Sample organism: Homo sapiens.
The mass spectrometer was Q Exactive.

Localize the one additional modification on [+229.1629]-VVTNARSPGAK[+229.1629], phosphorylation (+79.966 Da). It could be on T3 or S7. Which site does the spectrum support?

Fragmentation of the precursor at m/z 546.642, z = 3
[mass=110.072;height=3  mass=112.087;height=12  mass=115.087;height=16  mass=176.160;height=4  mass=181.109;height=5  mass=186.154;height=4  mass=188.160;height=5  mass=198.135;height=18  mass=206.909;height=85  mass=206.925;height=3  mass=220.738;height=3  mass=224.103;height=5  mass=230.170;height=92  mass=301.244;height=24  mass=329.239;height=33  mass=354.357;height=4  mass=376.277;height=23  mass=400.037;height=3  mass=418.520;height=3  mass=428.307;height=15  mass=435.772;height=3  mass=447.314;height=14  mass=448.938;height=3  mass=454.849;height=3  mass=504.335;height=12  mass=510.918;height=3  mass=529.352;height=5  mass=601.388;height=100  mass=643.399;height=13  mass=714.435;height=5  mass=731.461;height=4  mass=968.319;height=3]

A modification at S7 accounts for b3 at 529.352, b4 at 643.399 and b5 at 714.435, whereas one at T3 does not. The modification resides on S7; written in full, [+229.1629]-VVTNARS[+79.9663]PGAK[+229.1629].

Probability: 0.99
Matched peaks: 112.087 = imm. R-NH3, 230.170 = intact tag, 301.244 = a1, 329.239 = b1, 376.277 = y1, 428.307 = b2, 435.772 = b6^2, 447.314 = y2, 504.335 = y3, 529.352 = b3, 601.388 = y4, 643.399 = b4, 714.435 = b5